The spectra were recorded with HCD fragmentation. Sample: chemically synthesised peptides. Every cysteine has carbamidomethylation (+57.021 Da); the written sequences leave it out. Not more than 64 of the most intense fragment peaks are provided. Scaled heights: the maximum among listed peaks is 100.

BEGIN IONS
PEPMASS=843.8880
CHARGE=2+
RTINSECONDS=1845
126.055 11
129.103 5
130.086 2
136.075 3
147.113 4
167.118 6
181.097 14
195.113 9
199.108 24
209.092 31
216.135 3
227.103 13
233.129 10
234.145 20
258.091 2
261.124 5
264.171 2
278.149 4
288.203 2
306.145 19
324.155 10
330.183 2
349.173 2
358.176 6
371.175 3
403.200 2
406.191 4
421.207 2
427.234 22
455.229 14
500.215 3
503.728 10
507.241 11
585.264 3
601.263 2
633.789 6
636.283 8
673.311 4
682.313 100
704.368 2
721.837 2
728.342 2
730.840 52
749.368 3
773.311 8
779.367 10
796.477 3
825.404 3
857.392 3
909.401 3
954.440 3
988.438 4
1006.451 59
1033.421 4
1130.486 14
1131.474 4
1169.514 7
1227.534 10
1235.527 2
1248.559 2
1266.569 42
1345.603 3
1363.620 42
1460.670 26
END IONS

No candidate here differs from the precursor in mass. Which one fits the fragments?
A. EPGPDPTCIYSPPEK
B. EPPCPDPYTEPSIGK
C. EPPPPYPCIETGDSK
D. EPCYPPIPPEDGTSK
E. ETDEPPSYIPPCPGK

Which one? C, EPPPPYPCIETGDSK.

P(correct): 99%
Labelled peaks:
y1-H2O	129.103
y1-NH3	130.086
immonium Y	136.075
y1	147.113
internal-PP-CO	167.118
internal-PP	195.113
a2	199.108
b2-H2O	209.092
y2-H2O	216.135
b2	227.103
internal-PY-CO	233.129
y2	234.145
internal-PC	258.091
internal-PY	261.124
b3-H2O	306.145
b3	324.155
y3	349.173
internal-PPY	358.176
internal-PCI	371.175
b4-H2O	403.200
y4	406.191
b4	421.207
internal-PPPY	455.229
internal-PCIE	500.215
y9++	503.728
y5	507.241
y10++	585.264
internal-PCIET	601.263
y11++	633.789
y6	636.283
y12-H2O++	673.311
y12++	682.313
y13-H2O++	721.837
internal-PPYPCI	728.342
y13++	730.840
y7	749.368
y14++	779.367
y8	909.401
y9-H2O	988.438
y9	1006.451
y10	1169.514
y11-H2O	1248.559
y11	1266.569
y12-H2O	1345.603
y12	1363.620
y13	1460.670